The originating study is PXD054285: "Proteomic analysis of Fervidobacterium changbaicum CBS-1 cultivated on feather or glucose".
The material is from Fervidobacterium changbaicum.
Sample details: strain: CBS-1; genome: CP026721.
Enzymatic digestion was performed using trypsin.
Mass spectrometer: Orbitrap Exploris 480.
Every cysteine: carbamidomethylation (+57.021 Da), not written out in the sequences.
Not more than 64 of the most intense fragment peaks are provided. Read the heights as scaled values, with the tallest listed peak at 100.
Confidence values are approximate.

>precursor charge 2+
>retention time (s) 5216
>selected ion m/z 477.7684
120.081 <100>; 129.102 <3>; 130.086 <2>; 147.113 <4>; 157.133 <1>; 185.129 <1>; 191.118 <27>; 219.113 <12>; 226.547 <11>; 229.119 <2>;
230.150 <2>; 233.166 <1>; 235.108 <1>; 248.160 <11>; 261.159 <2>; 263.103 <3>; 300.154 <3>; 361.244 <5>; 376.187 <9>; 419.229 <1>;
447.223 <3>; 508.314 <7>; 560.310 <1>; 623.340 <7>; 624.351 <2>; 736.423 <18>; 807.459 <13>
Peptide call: FALDFLTK 99%
PTMs: none
Formula: C47H71N9O12
Calculated monoisotopic mass: 953.5222 Da
Precursor error: +0.0 ppm
Observed mass: 953.522 Da
Stretches of unproven order: none
Annotation: 120.081 (imm F), 129.102 (y1-H2O), 130.086 (y1-NH3), 147.113 (y1), 157.133 (internal-AL-CO), 185.129 (internal-AL), 191.118 (a2), 219.113 (b2), 229.119 (internal-LD), 230.150 (y2-H2O), 233.166 (internal-FL-CO), 235.108 (internal-DF-CO), 248.160 (y2), 261.159 (internal-FL), 263.103 (internal-DF), 300.154 (internal-ALD), 361.244 (y3), 376.187 (internal-LDF), 419.229 (a4), 447.223 (b4), 508.314 (y4), 623.340 (y5), 736.423 (y6), 807.459 (y7)